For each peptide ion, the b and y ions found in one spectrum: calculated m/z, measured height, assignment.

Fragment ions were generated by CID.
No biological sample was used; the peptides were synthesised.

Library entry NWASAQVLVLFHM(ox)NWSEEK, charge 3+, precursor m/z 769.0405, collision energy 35
- 276.155/6 y2
- 301.130/64 b2
- 372.167/37 b3
- 405.198/5 y3
- 459.199/9 b4
- 470.197/7 y7++
- 492.230/17 y4
- 530.236/11 b5
- 538.727/11 y8++
- 612.261/23 y9++
- 658.294/20 b6
- 668.803/54 y10++
- 678.309/29 y5
- 683.867/42 b12++
- 718.337/57 y11++
- 774.879/5 y12++
- 792.352/8 y6
- 814.406/8 b14++
- 824.414/32 y13++
- 870.447/13 b8
- 888.443/65 y14++
- 907.446/7 b15++
- 923.961/77 y15++
- 939.388/14 y7
- 967.477/333 y16++
- 969.515/35 b9
- 1002.996/999 y17++
- 1015.483/7 b17++
- 1076.447/11 y8
- 1080.004/17 b18++
- 1082.599/10 b10
- 1223.515/3 y9
- 1229.668/2 b11
- 1336.599/8 y10
- 1366.727/1 b12
- 1435.667/5 y11
- 1513.762/3 b13

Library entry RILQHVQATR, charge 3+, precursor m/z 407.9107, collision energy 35
- 174.106/3 y3++
- 175.119/40 y1
- 192.142/1 b3++
- 238.135/11 y4++
- 256.171/8 b4++
- 270.192/16 b2
- 276.167/30 y2
- 287.669/123 y5++
- 324.701/826 b5++
- 347.204/269 y3
- 356.198/154 y6++
- 374.235/336 b6++
- 383.277/67 b3
- 420.228/3 y7++
- 475.262/999 y4
- 511.335/548 b4
- 524.307/25 b9++
- 533.312/32 y9++
- 574.331/386 y5
- 648.394/419 b5
- 711.390/37 y6
- 747.462/25 b6
- 839.448/6 y7
- 875.521/1 b7
- 946.558/1 b8
- 952.532/4 y8
- 1047.606/1 b9
- 1065.616/1 y9

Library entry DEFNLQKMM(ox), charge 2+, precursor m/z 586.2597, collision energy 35
- 166.053/85 y1
- 245.077/104 b2
- 277.127/501 y4++
- 297.094/183 y2
- 333.669/3 y5++
- 392.145/195 b3
- 425.189/290 y3
- 438.217/109 b7++
- 464.225/191 y7++
- 503.737/688 b8++
- 506.188/143 b4
- 553.247/455 y4
- 619.272/195 b5
- 666.331/141 y5
- 747.331/184 b6
- 780.374/231 y6
- 875.426/160 b7
- 927.443/109 y7
- 1006.466/999 b8

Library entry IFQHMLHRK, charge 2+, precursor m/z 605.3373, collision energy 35
- 261.160/232 b2
- 277.182/51 y4++
- 303.214/251 y2
- 329.163/45 b5++
- 389.218/127 b3
- 411.232/277 y6++
- 440.273/330 y3
- 454.234/59 b7++
- 475.261/938 y7++
- 526.277/493 b4
- 532.285/999 b8++
- 548.795/759 y8++
- 553.357/687 y4
- 657.318/355 b5
- 684.397/527 y5
- 770.402/306 b6
- 821.456/659 y6
- 907.461/334 b7
- 949.515/525 y7
- 1063.562/349 b8
- 1096.583/7 y8

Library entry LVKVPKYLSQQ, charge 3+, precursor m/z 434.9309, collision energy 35
- 147.076/137 y1
- 171.131/1 b3++
- 213.160/146 b2
- 220.665/2 b4++
- 269.192/1 b5++
- 275.135/16 y2
- 333.239/63 b6++
- 341.255/32 b3
- 362.167/175 y3
- 414.771/64 b7++
- 440.323/76 b4
- 471.313/741 b8++
- 475.251/9 y4
- 481.769/8 y8++
- 514.829/133 b9++
- 537.376/156 b5
- 545.816/147 y9++
- 578.858/999 b10++
- 595.351/47 y10++
- 638.314/30 y5
- 665.471/10 b6
- 766.409/1 y6
- 828.534/7 b7
- 863.462/3 y7
- 941.618/2 b8
- 962.531/1 y8

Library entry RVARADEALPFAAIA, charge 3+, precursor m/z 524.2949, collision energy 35
- 164.111/1 b3++
- 203.139/43 y2
- 242.161/6 b4++
- 256.177/2 b2
- 274.176/6 y3
- 327.214/2 b3
- 345.213/6 y4
- 399.714/4 b7++
- 435.233/85 b8++
- 483.315/13 b4
- 491.775/61 b9++
- 540.301/4 b10++
- 554.352/3 b5
- 589.334/13 y6
- 613.836/24 b11++
- 622.835/8 y12++
- 649.354/66 b12++
- 658.354/5 y13++
- 669.379/27 b6
- 684.873/999 b13++
- 702.419/11 y7
- 707.888/46 y14++
- 741.415/200 b14++
- 773.456/18 y8
- 869.459/2 b8
- 902.498/84 y9
- 982.543/1 b9
- 1017.525/1 y10

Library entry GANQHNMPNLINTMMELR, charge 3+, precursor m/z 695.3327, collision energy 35
- 243.109/61 b3
- 254.617/12 b5++
- 288.203/114 y2
- 340.167/67 y5++
- 371.167/34 b4
- 377.158/46 b7++
- 417.246/170 y3
- 447.712/78 y7++
- 482.706/74 b9++
- 504.254/124 y8++
- 508.226/100 b5
- 539.248/999 b10++
- 548.286/441 y4
- 595.790/842 b11++
- 617.818/182 y10++
- 622.269/284 b6
- 666.344/555 y11++
- 679.327/426 y5
- 703.336/121 b13++
- 753.310/375 b7
- 768.856/188 b14++
- 780.374/309 y6
- 788.886/50 y13++
- 834.376/121 b15++
- 850.362/45 b8
- 857.415/167 y14++
- 894.417/966 y7
- 898.897/164 b16++
- 921.445/123 y15++
- 955.440/181 b17++
- 964.405/106 b9
- 978.466/132 y16++
- 1007.501/205 y8
- 1013.985/100 y17++
- 1077.489/125 b10
- 1120.585/12 y9
- 1190.573/73 b11
- 1234.628/52 y10
- 1304.616/9 b12
- 1331.681/3 y11
- 1667.745/4 b15

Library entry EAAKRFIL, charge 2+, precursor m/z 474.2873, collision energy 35
- 201.087/77 b2
- 245.186/63 y2
- 272.124/30 b3
- 338.729/61 y5++
- 352.198/40 b6++
- 374.247/604 y6++
- 392.254/28 y3
- 408.740/999 b7++
- 409.766/961 y7++
- 548.355/384 y4
- 556.320/83 b5
- 676.450/230 y5
- 703.389/70 b6
- 747.488/279 y6
- 816.473/98 b7
- 818.525/13 y7

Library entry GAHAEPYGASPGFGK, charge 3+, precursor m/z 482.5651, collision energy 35
- 147.113/2 y1
- 204.134/16 y2
- 233.606/7 b5++
- 253.142/160 y5++
- 266.125/6 b3
- 282.132/39 b6++
- 296.658/153 y6++
- 332.177/42 y7++
- 337.162/5 b4
- 351.203/21 y3
- 360.687/132 y8++
- 363.664/765 b7++
- 392.175/172 b8++
- 408.224/50 y4
- 427.693/525 b9++
- 442.219/4 y9++
- 466.204/42 b5
- 471.209/999 b10++
- 490.745/23 y10++
- 505.277/645 y5
- 519.736/13 b11++
- 548.246/13 b12++
- 555.267/5 y11++
- 563.257/30 b6
- 590.785/2 y12++
- 592.309/377 y6
- 621.781/65 b13++
- 650.291/12 b14++
- 659.315/2 y13++
- 663.346/99 y7
- 720.367/345 y8
- 726.321/264 b7
- 783.342/75 b8
- 854.379/75 b9
- 883.431/5 y9
- 941.411/32 b10
- 980.484/1 y10